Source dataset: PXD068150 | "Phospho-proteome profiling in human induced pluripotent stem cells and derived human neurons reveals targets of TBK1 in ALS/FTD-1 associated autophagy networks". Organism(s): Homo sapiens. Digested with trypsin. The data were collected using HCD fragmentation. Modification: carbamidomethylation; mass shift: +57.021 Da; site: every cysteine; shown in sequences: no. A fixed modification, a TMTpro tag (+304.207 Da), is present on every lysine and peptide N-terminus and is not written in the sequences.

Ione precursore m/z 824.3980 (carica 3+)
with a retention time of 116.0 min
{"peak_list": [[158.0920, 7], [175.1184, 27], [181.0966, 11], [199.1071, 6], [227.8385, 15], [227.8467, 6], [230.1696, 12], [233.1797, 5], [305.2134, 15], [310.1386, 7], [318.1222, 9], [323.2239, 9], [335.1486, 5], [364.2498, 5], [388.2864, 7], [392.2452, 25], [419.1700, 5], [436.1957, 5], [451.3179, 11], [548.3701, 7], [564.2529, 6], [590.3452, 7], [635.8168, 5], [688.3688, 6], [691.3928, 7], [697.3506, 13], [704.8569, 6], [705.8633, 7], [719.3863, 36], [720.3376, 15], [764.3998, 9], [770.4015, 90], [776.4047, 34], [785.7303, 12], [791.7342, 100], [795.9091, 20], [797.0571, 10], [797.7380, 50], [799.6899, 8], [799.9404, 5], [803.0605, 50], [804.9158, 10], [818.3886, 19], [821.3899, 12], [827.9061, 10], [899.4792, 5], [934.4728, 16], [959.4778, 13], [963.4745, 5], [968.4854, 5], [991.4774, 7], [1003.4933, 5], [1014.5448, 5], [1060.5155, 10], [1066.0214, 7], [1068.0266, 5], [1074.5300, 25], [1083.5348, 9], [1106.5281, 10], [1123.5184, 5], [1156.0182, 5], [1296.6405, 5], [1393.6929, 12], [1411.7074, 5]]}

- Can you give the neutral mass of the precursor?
  2470.172 Da, where the mass equals 3 times (m/z − 1.00728).

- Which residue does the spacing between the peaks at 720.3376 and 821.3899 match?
  The gap equals 101.0523 and corresponds to threonine (T), which has a residue mass of 101.0477.

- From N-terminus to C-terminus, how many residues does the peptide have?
  Number of residues: 19.

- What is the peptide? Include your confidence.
  SPTEPM[+15.9949]PPRGS[+79.9663]LTGVQTCR
Conf.: very high, 99%
Also possible: n/a

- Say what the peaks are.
  p-H3PO4+++ 791.73, p-CH4SO+++ 803.06, b4 719.39, y1 175.12, b1 392.25, p-H2O+++ 818.39, y8 934.47, y6 720.34, cleaved tag 305.21, y7 821.39, y15-H3PO4++ 827.91, y2-NH3 318.12, y1-NH3 158.09, b3 590.35, y13-H3PO4++ 705.86, a4 691.39, y18-H3PO4++ 991.48, y4 564.25, y2 335.15, b6-CH4SO 899.48, y9-H3PO4 1003.49, y3-NH3 419.17, b6 963.47, a1 364.25, y3 436.20

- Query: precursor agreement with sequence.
  The calculated value is m/z 824.3963, and the resulting error is +2.1 ppm.

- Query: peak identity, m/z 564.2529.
  mz=564.2529; ion=y4; description=the last 4 residues (QTCR), charge 1+